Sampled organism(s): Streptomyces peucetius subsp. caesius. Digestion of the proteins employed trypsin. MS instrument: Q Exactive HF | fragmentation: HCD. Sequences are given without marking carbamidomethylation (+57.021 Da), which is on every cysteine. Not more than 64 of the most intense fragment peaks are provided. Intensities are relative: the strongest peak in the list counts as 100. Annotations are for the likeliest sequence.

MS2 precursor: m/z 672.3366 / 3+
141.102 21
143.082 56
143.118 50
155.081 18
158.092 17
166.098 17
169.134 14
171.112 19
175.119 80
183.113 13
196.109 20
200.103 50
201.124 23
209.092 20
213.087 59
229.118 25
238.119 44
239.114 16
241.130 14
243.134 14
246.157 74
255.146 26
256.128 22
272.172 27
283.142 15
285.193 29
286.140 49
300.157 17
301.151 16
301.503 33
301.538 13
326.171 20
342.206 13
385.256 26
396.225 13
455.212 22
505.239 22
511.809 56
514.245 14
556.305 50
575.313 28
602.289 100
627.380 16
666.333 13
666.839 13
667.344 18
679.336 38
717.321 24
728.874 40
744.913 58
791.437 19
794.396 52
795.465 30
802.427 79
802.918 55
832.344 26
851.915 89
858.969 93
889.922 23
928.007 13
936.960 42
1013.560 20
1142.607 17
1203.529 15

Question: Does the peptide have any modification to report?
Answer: Negative.

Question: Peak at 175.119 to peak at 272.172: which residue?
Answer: A difference of 97.053 is observed; it matches proline (P), residue mass 97.053.

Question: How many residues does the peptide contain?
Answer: Length: 18 residues.

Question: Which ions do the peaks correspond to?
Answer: 143.082 [b2], 158.092 [y1-NH3], 175.119 [y1], 200.103 [b3], 255.146 [y2-NH3], 272.172 [y2], 286.140 [internal GLD], 385.256 [y3], 556.305 [y9 2+], 627.380 [y5], 666.333 [precursor-H2O 3+], 679.336 [y11 2+], 728.874 [y12 2+], 794.396 [y13 2+], 795.465 [y7], 851.915 [y14 2+], 936.960 [y16 2+]

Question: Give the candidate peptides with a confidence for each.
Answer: AAGLDMVMDRCPAIEIPR (prob. 99%)

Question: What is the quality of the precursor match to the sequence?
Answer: Calculation gives m/z 672.3339, hence an error of +4.0 ppm.

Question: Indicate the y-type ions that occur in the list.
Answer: y1, y2, y3, y5, y7, y9, y11, y12, y13, y14 and y16.

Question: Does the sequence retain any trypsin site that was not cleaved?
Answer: Total missed: 1 (after R10).

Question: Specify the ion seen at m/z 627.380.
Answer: The identity of the m/z 627.380 peak is y5: the last 5 residues (IEIPR), charge 1+.